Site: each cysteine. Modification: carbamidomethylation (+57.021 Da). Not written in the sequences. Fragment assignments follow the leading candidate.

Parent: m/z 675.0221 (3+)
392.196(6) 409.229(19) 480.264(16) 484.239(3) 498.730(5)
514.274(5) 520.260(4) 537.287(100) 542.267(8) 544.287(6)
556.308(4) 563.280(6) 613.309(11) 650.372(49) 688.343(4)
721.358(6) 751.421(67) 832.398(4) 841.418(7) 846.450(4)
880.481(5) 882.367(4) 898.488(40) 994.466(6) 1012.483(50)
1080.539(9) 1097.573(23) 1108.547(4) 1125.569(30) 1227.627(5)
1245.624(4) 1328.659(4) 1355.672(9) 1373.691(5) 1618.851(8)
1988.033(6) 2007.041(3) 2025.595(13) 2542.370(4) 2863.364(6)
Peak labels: 409.229: y3+ +PHR | 480.264: y4+ +A | 537.287: y5+ +G | 650.372: y6+ +L | 751.421: y7+ +T | 898.488: y8+ +F | 1618.851: y15+ | 542.267: b5+ | 613.309: b6+ +A | 841.418: b8+ +LD | 1012.483: b10+ +NG | 1125.569: b11+ +L | 563.280: b11++ | 1373.691: b13+ +FT | 520.260: y5-NH3+ | 880.481: y8-H2O+ | 994.466: b10-H2O+ | 1108.547: b11-NH3+ | 1355.672: b13-H2O+ | 514.274: a5+ | 1097.573: a11+
Assignment: GAYIHALDNGLFTLGAPHR
How sure: very high
Runners-up: nothing close
Chemical formula: C92H139N27O25
Monoisotopic mass: 2022.0435 Da
Source protein: Protein FRG1 (Frg1, P97376)
Organism: Mus musculus

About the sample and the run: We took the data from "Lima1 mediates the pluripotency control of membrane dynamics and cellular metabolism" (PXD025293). Organism: Mus musculus. Conditions of this sample: treatment: proximity-dependent biotinylation of Lima1 interactors; extract: anti-biotin antibody enrichment of biotinylated peptides. The peptides result from digestion with trypsin. Mass spectrometer used: timsTOF Pro. The peak lists were processed by MaxQuant, which moves fragments of known charge to their 1+ m/z.